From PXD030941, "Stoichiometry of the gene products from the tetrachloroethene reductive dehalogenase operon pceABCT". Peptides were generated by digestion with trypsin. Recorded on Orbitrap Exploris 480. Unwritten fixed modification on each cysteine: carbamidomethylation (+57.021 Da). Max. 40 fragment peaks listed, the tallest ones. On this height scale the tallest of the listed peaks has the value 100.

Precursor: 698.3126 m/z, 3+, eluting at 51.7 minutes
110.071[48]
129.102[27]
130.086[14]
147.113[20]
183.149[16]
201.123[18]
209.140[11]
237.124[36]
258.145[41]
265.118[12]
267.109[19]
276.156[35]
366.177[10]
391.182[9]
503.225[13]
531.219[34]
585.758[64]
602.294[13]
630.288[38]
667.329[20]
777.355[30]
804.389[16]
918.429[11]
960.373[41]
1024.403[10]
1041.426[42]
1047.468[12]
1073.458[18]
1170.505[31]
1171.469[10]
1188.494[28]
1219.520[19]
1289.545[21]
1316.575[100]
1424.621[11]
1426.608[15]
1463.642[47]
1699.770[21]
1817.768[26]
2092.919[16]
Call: TYEHVFPGDENHYLDEK
Conf.: very strong, 99%
Modified residues: none | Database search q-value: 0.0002 | Observed mass: 2091.916 Da
What each peak is: [(110.07, "Imm-H"), (129.10, "y(1)-H2O"), (130.09, "y(1)-NH3"), (147.11, "y(1)"), (237.12, "a(2)"), (258.15, "y(2)-H2O"), (265.12, "b(2)"), (267.11, "EH internal"), (276.16, "y(2)"), (366.18, "EHV internal"), (391.18, "y(3)"), (503.23, "a(4)"), (531.22, "b(4)"), (602.29, "a(5)"), (630.29, "b(5)"), (667.33, "y(5)"), (777.36, "b(6)"), (804.39, "y(6)"), (918.43, "y(7)"), (1047.47, "y(8)"), (1219.52, "y(10)"), (1289.55, "b(11)"), (1316.58, "y(11)"), (1426.61, "b(12)"), (1463.64, "y(12)"), (1699.77, "y(14)"), (1817.77, "b(15)"), (2092.92, "precursor")]